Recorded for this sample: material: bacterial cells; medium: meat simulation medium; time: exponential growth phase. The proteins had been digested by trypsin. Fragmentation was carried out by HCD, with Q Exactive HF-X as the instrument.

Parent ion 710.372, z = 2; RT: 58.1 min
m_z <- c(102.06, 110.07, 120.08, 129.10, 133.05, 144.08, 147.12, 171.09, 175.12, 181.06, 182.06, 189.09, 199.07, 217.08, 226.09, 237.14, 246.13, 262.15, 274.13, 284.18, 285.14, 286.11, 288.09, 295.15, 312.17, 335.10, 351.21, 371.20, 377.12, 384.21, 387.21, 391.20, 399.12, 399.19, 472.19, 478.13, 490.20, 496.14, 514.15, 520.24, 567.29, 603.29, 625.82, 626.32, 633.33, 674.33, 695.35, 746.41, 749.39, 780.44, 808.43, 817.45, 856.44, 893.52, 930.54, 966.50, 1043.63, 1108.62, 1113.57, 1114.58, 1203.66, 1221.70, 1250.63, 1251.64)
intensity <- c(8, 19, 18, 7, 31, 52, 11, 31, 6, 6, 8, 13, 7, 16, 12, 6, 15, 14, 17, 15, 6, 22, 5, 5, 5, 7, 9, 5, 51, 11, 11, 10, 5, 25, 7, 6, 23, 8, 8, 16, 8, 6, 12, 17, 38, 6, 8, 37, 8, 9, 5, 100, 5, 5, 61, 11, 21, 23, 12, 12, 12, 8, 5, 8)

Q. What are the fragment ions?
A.
E immonium	102.06
C(cam) immonium	133.05
y(1)	175.12
a(2)	189.09
b(2)-H2O	199.07
b(2)	217.08
int. C(+57.02)L-CO	246.13
y(2)	262.15
int. C(+57.02)L	274.13
b(3)	377.12
int. C(+57.02)LI	387.21
y(3)	391.20
b(4)-H2O	472.19
b(4)	490.20
y(4)	520.24
b(5)	603.29
y(5)	633.33
b(6)	674.33
y(6)	746.41
y(7)	817.45
y(8)	930.54
y(9)	1043.63
y(10)	1203.66

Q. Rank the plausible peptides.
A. SEC(+57.02)LIAILEESR
Estimated confidence: secure
Likely co-fragmented peptide: ENGDDVFVHFSAIQSEGFK, charge 3, m/z 709.34; its peaks: y(1) 147.12, y(3) 351.21, y(5) 567.29, y(6) 695.35, y(7) 808.43, y(9) 966.50, y(10) 1113.57, y(11) 1250.63